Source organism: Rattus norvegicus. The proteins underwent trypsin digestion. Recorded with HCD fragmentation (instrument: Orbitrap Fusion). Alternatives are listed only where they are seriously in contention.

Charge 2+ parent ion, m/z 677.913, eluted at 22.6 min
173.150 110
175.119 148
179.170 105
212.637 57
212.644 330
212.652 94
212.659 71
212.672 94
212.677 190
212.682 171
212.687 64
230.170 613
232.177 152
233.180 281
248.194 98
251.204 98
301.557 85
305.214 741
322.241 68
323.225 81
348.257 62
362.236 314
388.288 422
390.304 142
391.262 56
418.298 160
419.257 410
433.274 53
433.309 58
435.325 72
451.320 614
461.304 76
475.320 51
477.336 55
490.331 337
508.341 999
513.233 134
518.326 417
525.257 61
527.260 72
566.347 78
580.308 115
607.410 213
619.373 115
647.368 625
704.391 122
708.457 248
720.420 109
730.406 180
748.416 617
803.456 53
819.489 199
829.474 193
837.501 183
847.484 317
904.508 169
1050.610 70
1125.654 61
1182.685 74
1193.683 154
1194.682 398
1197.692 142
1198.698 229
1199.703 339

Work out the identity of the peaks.
- y1, 451.320
- y2, 508.341
- y3, 607.410
- y4, 708.457
- y5, 837.501
- b1, 362.236
- b2, 419.257
- b3, 518.326
- b4, 647.368
- b5, 748.416
- b6, 847.484
- b7, 904.508
- y1-H2O, 433.309
- y5-H2O, 819.489
- b5-H2O, 730.406
- b6-H2O, 829.474
- a2, 391.262
- a3, 490.331
- a4, 619.373
- a5, 720.420
- intact tag, 305.214

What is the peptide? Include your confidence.
(tmtpro)-GGVETVGK(tmtpro) - 99%

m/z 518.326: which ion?
That peak, m/z 518.326, is b3: the first 3 residues (GGV), charge 1+.

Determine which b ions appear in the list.
b1, b2, b3, b4, b5, b6 and b7.

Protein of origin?
Serine/threonine-protein kinase (Ulk1, D3ZMG0), residues 6 to 13.

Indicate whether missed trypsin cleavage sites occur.
There are none.